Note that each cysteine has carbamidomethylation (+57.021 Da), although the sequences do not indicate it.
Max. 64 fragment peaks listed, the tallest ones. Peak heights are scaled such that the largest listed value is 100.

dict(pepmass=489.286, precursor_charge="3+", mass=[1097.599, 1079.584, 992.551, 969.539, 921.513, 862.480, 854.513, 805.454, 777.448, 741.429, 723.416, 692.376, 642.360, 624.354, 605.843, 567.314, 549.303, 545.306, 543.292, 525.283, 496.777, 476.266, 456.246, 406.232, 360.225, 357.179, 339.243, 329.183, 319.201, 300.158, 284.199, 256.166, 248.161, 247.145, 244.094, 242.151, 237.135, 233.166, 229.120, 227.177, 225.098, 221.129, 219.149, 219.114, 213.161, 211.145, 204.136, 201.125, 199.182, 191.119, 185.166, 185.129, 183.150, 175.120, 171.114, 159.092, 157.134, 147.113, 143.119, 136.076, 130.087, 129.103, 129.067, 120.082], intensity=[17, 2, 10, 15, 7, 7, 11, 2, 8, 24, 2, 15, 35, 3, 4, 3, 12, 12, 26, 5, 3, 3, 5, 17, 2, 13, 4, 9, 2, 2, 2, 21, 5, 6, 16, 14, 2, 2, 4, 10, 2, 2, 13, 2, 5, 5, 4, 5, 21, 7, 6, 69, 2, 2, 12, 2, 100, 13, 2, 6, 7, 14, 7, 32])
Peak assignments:
147.113 y1
248.161 y2
319.201 y3
406.232 y4
543.292 y5
642.360 y6
741.429 y7
854.513 y8
969.539 y9
1097.599 y11
549.303 y11^2
605.843 y12^2
185.129 b2
256.166 b3
129.103 y1-H2O
130.087 y1-NH3
525.283 y5-H2O
624.354 y6-H2O
723.416 y7-H2O
476.266 y9-H2O^2
1079.584 y11-H2O
157.134 a2
129.067 internal GA
143.119 internal LG-CO
171.114 internal LG
185.166 internal LV-CO
201.125 internal DL-CO
213.161 internal LV
225.098 internal HS
229.120 internal DL
237.135 internal VH
242.151 internal ALG
244.094 internal GAD
300.158 internal ADL
357.179 internal LGAD
Hits:
- ALALGADLVVHSATK (prob. 99%)
Explained intensity: 71% | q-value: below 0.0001 | Neutral mass: 1464.836 Da | Order not fixed by the main ion series: A1-L2, G5-A6

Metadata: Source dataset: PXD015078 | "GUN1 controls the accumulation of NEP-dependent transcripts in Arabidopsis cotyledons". organism=Arabidopsis thaliana. The sample: strain: Col-0; genotype: wild type; material: seedlings (cotyledons); treatment: none (no lincomycin); time: 6 days after sowing; extract: soluble protein fraction. Enzymatic digestion was performed using trypsin. The instrument in this experiment was Q Exactive.